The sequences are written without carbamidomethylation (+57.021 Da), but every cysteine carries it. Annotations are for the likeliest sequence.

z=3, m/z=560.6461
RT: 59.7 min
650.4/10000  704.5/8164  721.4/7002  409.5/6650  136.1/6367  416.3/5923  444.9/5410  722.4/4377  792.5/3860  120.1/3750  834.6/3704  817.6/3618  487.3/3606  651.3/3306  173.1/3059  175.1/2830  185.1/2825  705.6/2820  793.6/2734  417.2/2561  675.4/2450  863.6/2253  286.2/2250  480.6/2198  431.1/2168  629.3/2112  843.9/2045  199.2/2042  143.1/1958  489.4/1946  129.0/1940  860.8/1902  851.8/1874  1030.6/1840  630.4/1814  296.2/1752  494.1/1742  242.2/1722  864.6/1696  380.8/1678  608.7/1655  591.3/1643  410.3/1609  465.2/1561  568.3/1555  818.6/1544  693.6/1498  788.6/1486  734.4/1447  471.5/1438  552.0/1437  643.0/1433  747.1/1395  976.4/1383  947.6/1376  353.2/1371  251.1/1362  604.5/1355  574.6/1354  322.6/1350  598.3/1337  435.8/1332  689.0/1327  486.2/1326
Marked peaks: 175.1: y1, 416.3: y4, 487.3: y5, 650.4: y6, 721.4: y7, 792.5: y8, 863.6: y9, 976.4: y10, 591.3: b6, 296.2: b6^2+, 704.5: b7, 817.6: b8, 409.5: b8^2+, 444.9: b9^2+, 480.6: b10^2+, 1030.6: b11, 435.8: b9-H2O^2+, 471.5: b10-H2O^2+, 136.1: Y immonium, 651.3: y6 isotope, 705.6: b7 isotope, 818.6: b8 isotope
Peptide matches:
1. LHVGSPILAAAYAPGSR	firm
Modifications: none; Chemical formula: C76H122N22O21; Monoisotopic mass: 1678.9155 Da; Error: +0.6 ppm; Share of listed intensity explained: 51%; Bond coverage: 9 of 16; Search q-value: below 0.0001; Protein match: WD domain, G-beta repeat-containing protein (TGME49_315140, A0A125YYT5); Location: 247-263; Protein's organism: Toxoplasma gondii; Precursor neutral mass: 1678.916 Da

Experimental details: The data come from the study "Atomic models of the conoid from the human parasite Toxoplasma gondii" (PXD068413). The sample material stems from Toxoplasma gondii. The proteins were cleaved with trypsin. Instrument = Orbitrap Eclipse. Fragments were measured at unit resolution, so match them within 0.5 m/z.